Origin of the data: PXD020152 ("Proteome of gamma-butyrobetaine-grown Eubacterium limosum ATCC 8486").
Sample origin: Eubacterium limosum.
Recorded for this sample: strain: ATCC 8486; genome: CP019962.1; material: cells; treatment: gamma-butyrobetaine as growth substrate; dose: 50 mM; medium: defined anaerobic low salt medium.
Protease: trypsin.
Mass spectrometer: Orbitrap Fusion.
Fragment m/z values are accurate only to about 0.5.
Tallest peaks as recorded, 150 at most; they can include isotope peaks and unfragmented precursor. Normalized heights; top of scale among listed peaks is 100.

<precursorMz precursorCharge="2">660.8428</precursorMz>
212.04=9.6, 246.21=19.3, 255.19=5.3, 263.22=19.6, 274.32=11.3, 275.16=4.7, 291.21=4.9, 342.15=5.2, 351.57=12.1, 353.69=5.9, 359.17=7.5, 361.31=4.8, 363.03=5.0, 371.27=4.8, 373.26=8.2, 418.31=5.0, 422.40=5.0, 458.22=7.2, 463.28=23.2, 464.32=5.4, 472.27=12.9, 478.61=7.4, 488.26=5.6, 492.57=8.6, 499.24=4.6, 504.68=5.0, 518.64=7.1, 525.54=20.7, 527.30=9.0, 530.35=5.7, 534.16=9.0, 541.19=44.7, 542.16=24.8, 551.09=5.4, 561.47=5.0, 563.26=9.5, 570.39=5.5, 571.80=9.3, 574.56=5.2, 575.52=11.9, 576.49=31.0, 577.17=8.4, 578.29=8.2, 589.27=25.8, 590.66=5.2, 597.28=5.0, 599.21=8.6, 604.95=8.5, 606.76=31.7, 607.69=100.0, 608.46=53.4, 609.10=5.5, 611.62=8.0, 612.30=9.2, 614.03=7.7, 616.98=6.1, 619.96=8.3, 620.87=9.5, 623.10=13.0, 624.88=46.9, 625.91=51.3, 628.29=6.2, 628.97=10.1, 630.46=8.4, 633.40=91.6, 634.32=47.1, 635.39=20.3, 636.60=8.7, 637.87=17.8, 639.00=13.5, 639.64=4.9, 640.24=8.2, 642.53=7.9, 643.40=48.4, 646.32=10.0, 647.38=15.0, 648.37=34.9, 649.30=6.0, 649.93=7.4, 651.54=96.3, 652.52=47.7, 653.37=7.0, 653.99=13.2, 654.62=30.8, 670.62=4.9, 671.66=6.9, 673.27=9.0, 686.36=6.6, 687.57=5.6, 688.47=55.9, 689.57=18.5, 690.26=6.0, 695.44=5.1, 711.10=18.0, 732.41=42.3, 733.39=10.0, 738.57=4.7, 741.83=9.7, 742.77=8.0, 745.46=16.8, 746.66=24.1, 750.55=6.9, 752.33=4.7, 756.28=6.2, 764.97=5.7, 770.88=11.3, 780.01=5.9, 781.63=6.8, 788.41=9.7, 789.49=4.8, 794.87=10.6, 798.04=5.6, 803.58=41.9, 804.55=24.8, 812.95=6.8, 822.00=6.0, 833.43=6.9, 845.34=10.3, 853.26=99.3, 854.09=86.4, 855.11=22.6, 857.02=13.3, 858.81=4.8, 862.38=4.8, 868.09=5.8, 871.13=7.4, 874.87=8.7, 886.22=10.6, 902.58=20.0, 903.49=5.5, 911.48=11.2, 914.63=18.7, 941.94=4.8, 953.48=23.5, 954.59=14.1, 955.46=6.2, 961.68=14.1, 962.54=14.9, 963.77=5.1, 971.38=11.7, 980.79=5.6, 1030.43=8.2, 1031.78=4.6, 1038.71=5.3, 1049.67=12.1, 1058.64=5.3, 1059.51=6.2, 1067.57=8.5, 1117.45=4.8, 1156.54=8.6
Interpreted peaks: y7 = 633.40 | b7 = 688.47 | y7 isotope = 634.32 | y8 = 732.41 | y6 = 576.49 | b6 = 589.27 | y5 = 463.28 | y11++ = 525.54 | y10 = 902.58 | b7 isotope = 689.57 | b8 = 745.46 | y11 = 1049.67 | y8 isotope = 733.39 | b13-H2O = 1156.54 | b5-H2O = 458.22 | y10 isotope = 903.49 | y5 isotope = 464.32 | y3 = 291.21
Possible sequences:
1. GDVFGIVGLN(deam)GSGK (confidence 0.85)
Elemental formula: C58H93N15O20 | Error: -0.8 ppm | Stretches of unproven order: G1-V3, G5-I6, N10-G11, S12-K14